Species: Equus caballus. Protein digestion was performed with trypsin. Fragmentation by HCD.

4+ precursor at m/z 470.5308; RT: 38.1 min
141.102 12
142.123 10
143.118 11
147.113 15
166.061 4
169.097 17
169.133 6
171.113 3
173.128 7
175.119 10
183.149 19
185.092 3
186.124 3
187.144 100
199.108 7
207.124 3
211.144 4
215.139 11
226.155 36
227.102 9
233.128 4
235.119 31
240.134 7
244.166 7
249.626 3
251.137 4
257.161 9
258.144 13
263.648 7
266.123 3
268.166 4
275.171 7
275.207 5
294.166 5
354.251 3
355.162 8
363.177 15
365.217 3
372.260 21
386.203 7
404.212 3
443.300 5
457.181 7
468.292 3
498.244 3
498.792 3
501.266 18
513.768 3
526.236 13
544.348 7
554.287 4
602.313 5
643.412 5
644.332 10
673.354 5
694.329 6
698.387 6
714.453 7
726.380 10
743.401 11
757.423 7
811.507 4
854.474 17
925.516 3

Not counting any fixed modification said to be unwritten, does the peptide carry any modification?
No, nothing to report.

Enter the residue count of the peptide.
The peptide is 17 residues long.

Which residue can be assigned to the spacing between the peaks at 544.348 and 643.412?
The residue mass of valine (V) is 99.068, which matches the gap of 99.064.

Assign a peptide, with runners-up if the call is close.
TIPITREEKPAVTAPKK, secure

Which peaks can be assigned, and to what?
a2 = 187.144; y3 = 372.260; y1 = 147.113; b2 = 215.139; internal PITREE = 726.380; y7 = 714.453; y5 = 544.348; y6 = 643.412; y4 = 443.300; y2 = 275.207; y8 = 811.507; internal PAV = 268.166; y3-H2O = 354.251; internal PITR = 468.292

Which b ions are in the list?
b2.

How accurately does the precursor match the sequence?
Computed m/z 470.5307, giving +0.1 ppm error.